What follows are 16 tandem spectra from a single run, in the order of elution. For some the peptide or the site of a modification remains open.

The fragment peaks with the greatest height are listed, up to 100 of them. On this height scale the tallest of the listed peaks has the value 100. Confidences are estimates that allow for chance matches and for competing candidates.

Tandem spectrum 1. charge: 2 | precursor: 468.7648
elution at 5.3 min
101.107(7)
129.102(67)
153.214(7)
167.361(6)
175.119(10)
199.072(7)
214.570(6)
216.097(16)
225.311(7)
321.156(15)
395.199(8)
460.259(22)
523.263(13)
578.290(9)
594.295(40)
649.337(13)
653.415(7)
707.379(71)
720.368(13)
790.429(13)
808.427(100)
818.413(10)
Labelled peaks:
175.119 y1 +R
395.199 y3 +GY
523.263 y4 +Q
594.295 y5 +A
707.379 y6 +L
808.427 y7 +T
321.156 y2-NH3
790.429 y7-H2O
101.107 a1
460.259 precursor-NH3++
Plausible peptides:
#1 KTLAQGYR [99%]

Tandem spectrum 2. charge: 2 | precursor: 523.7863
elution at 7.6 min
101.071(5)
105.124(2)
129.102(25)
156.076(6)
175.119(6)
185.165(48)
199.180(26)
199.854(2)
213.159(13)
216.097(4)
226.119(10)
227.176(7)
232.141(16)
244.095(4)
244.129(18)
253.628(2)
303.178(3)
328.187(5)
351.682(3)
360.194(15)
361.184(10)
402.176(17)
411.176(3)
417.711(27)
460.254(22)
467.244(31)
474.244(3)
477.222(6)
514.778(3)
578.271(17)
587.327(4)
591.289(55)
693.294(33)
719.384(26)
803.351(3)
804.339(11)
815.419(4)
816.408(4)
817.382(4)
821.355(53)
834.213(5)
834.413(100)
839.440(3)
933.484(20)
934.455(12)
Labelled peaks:
175.119 y1 +R
232.141 y2 +G
361.184 y3 +E
460.254 y4 +V
591.289 y5 +M
719.384 y6 +K
360.194 y6++
834.413 y7 +D
417.711 y7++
933.484 y8 +V
467.244 y8++
213.159 b2 +IV
328.187 b3 +D
587.327 b5 +KM
815.419 b7 +VE
351.682 y6-NH3++
816.408 y7-H2O
817.382 y7-NH3
185.165 a2
514.778 precursor-H2O++
244.129 DK internal
Plausible peptides:
#1 IVDKMVEGR [99%]

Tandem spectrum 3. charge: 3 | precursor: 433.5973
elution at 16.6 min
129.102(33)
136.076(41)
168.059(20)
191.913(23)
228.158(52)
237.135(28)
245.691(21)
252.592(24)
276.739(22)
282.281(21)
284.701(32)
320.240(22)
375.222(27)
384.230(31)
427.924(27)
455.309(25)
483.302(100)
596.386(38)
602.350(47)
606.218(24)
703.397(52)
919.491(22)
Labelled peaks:
375.222 y3 +VEK
602.350 y6 +GAV
703.397 y7 +T
384.230 b3 +IRN
483.302 b4 +V
596.386 b5 +L
129.102 y1-H2O
455.309 a4
427.924 precursor-NH3+++
Plausible peptides:
#1 IRNVLTGAVVEK [90%]

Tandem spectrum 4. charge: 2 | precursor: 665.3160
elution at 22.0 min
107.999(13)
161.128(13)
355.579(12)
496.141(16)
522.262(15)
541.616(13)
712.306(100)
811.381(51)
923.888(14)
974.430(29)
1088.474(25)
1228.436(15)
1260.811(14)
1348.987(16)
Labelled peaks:
522.262 y4
712.306 y6 +SC
811.381 y7 +V
974.430 y8 +Y
1088.474 y9 +N
Plausible peptides:
#1 AGLNYVSCSPYR [90%]

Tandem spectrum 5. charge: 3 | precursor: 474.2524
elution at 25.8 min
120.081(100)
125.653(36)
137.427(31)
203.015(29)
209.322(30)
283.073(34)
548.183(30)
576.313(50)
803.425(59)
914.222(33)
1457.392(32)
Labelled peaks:
576.313 y5
803.425 y7 +NL
120.081 immonium F
Plausible peptides:
#1 FEDLLNLDSARK [60%]
#2 something else [40%]

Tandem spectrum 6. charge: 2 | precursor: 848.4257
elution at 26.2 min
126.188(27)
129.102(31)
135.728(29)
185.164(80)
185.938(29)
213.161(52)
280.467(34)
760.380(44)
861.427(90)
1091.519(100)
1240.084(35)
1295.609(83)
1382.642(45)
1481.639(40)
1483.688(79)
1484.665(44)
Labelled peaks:
760.380 y6
861.427 y7 +T
1091.519 y9 +TE
1295.609 y11 +GF
1382.642 y12 +S
1483.688 y13 +T
213.161 b2 +IV
185.164 a2
Plausible peptides:
#1 IVTSGFTETDIDIER [90%]

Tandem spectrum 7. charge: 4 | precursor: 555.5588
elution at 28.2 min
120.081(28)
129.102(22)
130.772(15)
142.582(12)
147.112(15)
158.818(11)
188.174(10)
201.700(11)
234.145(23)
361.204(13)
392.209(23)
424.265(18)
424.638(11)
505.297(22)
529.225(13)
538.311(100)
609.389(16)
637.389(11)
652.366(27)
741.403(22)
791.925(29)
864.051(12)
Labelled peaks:
147.112 y1 +K
361.204 y3 +DV
741.403 y14++
791.925 y15++ +T
424.265 b4
538.311 b5 +N
637.389 b6 +V
129.102 y1-H2O
120.081 b2-NH3++
Plausible peptides:
#1 RVPANVTGDGVHTITQLVDVK [90%]

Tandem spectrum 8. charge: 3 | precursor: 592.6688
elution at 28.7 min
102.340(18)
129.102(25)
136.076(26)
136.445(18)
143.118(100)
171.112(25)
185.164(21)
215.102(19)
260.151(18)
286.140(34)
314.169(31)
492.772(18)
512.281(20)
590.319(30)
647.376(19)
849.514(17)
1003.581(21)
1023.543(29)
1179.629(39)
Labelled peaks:
1023.543 y10
512.281 y10++
1179.629 y12 +GV
590.319 y12++
171.112 b2 +GI
286.140 b3 +D
129.102 y1-H2O
143.118 a2
215.102 DV internal
314.169 DVV internal
Plausible peptides:
#1 GIDVVIGVGGGKTFDTIK [60%]
#2 something else [40%]

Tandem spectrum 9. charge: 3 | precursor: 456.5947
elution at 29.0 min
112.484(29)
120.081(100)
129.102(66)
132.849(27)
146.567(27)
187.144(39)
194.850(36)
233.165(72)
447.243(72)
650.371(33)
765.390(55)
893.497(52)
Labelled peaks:
650.371 y5
765.390 y6 +D
893.497 y7 +K
447.243 y7++
233.165 a2
120.081 immonium F
Plausible peptides:
#1 FITIKDLQAYR [90%]

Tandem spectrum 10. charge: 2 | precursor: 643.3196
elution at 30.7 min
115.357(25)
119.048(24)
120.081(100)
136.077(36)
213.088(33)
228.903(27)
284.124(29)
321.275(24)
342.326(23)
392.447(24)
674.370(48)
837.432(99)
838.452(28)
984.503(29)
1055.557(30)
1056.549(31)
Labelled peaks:
674.370 y6
837.432 y7 +Y
984.503 y8 +F
1055.557 y9 +A
213.088 b2-H2O
284.124 b3-H2O
120.081 immonium F
136.077 immonium Y
Plausible peptides:
#1 ETAFYEDILGK [90%]

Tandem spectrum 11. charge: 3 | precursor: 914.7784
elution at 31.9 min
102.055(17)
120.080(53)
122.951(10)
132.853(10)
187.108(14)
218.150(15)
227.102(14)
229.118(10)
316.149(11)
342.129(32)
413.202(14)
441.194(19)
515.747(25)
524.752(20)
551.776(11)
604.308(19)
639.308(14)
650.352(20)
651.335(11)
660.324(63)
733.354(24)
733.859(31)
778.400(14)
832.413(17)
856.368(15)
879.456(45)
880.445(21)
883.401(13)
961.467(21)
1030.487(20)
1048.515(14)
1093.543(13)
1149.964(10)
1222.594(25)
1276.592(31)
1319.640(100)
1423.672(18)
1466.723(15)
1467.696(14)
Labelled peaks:
218.150 y2 +AK
650.352 y6
778.400 y7 +Q
879.456 y8 +T
1093.543 y10 +DV
1222.594 y11 +E
1319.640 y12 +P
660.324 y12++
1466.723 y13 +F
733.859 y13++
604.308 b6
733.354 b7 +E
832.413 b8 +V
961.467 b9 +E
1048.515 b10 +S
524.752 b10++
1276.592 b12 +VE
1423.672 b13 +F
651.335 y12-H2O++
1030.487 b10-H2O
515.747 b10-H2O++
187.108 SV internal
227.102 PE internal
229.118 EV internal
316.149 VES internal
342.129 PED internal
441.194 PEDV internal
102.055 immonium E
120.080 immonium F
Plausible peptides:
#1 MGKSSIEVESVEFPEDVTQADFVAK [99%]

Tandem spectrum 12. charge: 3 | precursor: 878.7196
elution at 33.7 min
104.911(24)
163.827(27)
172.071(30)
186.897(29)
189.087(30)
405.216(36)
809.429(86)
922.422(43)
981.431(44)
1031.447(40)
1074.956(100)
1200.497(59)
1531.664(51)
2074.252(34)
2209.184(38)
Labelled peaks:
809.429 y6
405.216 y6++
1531.664 y12
1031.447 y18++
1074.956 y19++ +S
172.071 b2 +GN
1200.497 b13-H2O
189.087 ST internal
Plausible peptides:
#1 GNSNISTGGDSIDMTDEMPDFFKR [60%]
#2 something else [40%]

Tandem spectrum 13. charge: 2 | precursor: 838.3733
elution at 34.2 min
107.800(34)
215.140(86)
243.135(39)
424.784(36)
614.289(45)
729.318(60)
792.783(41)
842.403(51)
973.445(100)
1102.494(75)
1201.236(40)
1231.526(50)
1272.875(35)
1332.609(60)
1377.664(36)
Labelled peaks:
614.289 y4
729.318 y5 +D
842.403 y6 +I
973.445 y7 +M
1102.494 y8 +E
1231.526 y9 +E
243.135 b2 +EL
215.140 a2
Plausible peptides:
#1 ELTTEEMIDFYER [90%]

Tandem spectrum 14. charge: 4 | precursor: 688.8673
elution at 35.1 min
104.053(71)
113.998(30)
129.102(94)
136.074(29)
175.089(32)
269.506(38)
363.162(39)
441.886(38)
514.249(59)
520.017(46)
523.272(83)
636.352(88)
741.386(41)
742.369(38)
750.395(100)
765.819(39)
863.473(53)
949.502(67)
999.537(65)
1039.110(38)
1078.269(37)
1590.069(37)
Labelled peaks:
523.272 y5
636.352 y6 +I
999.537 y9 +TYV
750.395 y14++
863.473 y16++ +LL
949.502 y18++ +GD
742.369 b7
514.249 b10++ +IGD
129.102 y1-H2O
741.386 y14-H2O++
363.162 b7-NH3++
175.089 a2
104.053 immonium M
136.074 immonium Y
Plausible peptides:
#1 MAEKAPNIGDLLESGKVTYVISTSTK [90%]

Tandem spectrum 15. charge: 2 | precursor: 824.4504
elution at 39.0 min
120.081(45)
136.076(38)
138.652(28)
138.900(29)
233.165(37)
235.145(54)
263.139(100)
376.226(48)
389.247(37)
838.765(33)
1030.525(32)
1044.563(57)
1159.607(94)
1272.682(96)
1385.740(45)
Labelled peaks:
389.247 y3 +LTR
1044.563 y9
1159.607 y10 +D
1272.682 y11 +L
1385.740 y12 +L
263.139 b2 +VY
376.226 b3 +L
235.145 a2
136.076 immonium Y
Plausible peptides:
#1 VYLLDNDEIAILTR [90%]

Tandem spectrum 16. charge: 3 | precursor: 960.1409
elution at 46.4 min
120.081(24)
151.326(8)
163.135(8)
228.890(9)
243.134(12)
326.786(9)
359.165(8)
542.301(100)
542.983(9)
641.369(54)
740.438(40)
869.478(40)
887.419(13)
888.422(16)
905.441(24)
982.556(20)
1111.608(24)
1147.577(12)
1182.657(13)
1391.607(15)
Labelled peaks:
542.301 y6
641.369 y7 +V
740.438 y8 +V
869.478 y9 +E
982.556 y10 +L
1111.608 y11 +E
1182.657 y12 +A
905.441 b8
1147.577 b10 +IE
1391.607 b12 +ED
887.419 b8-H2O
888.422 b8-NH3
243.134 IE internal
120.081 immonium F
Plausible peptides:
#1 QLNDTYGIIEEDFASAELEVVPAGAAR [90%]

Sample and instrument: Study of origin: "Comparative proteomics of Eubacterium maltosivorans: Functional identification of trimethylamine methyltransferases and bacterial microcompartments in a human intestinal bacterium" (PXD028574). Organism(s): Eubacterium maltosivorans. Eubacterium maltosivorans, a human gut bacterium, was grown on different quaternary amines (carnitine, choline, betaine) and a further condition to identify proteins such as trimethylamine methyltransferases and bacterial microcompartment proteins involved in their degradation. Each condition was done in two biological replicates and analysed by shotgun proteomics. Sample details: material: cells; medium: basal medium with 2.5 g/L peptone and 2.5 g/L yeast extract; time: late exponential phase. Proteolytic enzyme: trypsin. MS/MS on Orbitrap Exploris 480, fragmentation by HCD.